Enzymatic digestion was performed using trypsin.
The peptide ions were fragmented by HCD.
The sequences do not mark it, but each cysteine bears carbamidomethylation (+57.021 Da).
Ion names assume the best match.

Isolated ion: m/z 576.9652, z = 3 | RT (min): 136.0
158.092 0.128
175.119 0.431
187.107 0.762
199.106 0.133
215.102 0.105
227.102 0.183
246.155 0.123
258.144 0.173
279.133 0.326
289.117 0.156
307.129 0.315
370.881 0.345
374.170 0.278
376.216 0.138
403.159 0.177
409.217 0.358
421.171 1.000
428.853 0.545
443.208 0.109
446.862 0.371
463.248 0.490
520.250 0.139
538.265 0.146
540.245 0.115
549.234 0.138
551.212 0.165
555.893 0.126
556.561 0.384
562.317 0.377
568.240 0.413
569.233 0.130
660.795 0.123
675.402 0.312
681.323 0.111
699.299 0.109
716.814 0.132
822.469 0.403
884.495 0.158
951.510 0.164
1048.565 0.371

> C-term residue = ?
Lysine, i.e. K.

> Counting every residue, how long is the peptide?
14 residues.

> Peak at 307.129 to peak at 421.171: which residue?
The match is asparagine (N): gap 114.042, residue mass 114.043.

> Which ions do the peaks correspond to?
376.216 y3 +TQK; 463.248 y4 +S; 562.317 y5 +V; 675.402 y6 +L; 822.469 y7 +F; 951.510 y8 +E; 1048.565 y9 +P; 307.129 b2 +[+42.0106]-TY; 421.171 b3 +N; 568.240 b4 +F; 681.323 b5 +L; 258.144 y2-NH3; 289.117 b2-H2O; 403.159 b3-H2O; 551.212 b4-NH3; 279.133 a2; 540.245 a4; 187.107 int(VS); 199.106 int(PE-CO); 227.102 int(PE); 374.170 int(PEF); 538.265 int(YNFL)

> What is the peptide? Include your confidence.
[+42.0106]-TYNFLPEFLVSTQK (prob. 99%)